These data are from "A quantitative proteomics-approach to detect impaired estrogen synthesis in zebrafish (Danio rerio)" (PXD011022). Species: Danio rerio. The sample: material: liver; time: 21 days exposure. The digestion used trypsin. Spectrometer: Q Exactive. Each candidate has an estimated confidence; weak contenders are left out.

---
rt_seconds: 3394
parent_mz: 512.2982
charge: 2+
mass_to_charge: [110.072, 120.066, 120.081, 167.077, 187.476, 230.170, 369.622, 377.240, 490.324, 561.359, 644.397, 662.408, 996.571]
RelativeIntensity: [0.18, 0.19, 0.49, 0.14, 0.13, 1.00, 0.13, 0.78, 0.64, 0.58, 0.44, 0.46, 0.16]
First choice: [TMT6plex]-FIATEIT (99%)
Mods: a TMT 6/10/11-plex tag on the N-terminus | Monoisotopic mass: 1022.5851 Da | Precursor error: -3.2 ppm | Bonds covered: 5 of 6 | Order not shown by the fragments: E5-I6
Ion assignments: 120.066 = y1 | 120.081 = F immonium | 230.170 = whole tag | 377.240 = b1 | 490.324 = b2 | 561.359 = b3 | 644.397 = b4-H2O | 662.408 = b4